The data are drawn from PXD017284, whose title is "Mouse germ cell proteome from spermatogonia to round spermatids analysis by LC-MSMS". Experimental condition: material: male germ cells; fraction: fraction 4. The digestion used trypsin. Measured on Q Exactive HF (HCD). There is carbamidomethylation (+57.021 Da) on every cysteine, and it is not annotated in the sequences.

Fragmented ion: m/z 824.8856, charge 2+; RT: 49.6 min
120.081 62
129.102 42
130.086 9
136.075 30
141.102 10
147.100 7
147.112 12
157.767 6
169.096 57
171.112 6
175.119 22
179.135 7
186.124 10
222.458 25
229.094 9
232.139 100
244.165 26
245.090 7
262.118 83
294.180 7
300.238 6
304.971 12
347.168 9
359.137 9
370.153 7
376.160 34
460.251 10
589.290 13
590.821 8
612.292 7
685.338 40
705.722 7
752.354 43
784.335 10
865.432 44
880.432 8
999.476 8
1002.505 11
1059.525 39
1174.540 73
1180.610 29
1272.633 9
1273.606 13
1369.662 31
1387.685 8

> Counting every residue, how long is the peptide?
14 amino acid residues.

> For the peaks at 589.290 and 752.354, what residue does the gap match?
Subtraction gives 163.064, which matches the residue mass of tyrosine (Y) (163.063).

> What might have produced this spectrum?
{"FNNVDGHLYELDGR": "almost certain, 99%"}

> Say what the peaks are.
175.119 = y1 | 232.139 = y2 | 347.168 = y3 | 460.251 = y4 | 589.290 = y5 | 752.354 = y6 | 865.432 = y7 | 1002.505 = y8 | 1059.525 = y9 | 1174.540 = y10 | 1273.606 = y11 | 1387.685 = y12 | 262.118 = b2 | 376.160 = b3 | 784.335 = b7 | 1369.662 = y12-H2O | 685.338 = y12-H2O 2+ | 245.090 = b2-NH3 | 359.137 = b3-NH3 | 229.094 = internal NN | 120.081 = imm. F | 136.075 = imm. Y

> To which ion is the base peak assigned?
The annotation at m/z 232.139 is y2, which stands for the last 2 residues (GR), charge 1+.